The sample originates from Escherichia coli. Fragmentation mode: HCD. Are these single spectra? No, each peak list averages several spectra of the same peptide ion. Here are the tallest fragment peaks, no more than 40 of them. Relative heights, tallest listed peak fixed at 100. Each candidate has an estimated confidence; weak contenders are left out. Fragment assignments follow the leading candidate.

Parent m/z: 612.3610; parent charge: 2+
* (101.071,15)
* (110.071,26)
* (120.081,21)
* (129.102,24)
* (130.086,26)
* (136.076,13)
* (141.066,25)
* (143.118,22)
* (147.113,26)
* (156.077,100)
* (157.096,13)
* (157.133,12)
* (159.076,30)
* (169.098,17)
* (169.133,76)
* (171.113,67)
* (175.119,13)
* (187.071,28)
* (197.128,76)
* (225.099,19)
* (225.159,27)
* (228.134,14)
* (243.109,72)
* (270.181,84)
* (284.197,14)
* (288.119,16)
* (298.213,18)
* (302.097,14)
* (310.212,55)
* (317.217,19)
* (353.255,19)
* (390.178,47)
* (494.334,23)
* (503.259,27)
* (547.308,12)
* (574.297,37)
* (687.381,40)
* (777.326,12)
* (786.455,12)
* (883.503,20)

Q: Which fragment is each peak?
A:
110.07: immonium H
120.08: immonium F
129.10: internal GV-28
143.12: a2
156.08: y1
157.10: internal GV
169.10: internal AP
169.13: internal PV-28
171.11: b2
197.13: internal PV
225.10: y2-18
228.13: internal GVA
243.11: y2
270.18: b3
284.20: internal VLA
298.21: internal LAL
310.21: internal PVL
390.18: y3
494.33: internal PVLAL
503.26: y4
574.30: y5
687.38: y6
786.46: y7
883.50: y8

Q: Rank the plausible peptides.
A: LGVAPVLALFSH [0.99]

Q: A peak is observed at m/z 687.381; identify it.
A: The ion y6 gives the peak at m/z 687.381; it corresponds to the last 6 residues (LALFSH), charge 1+.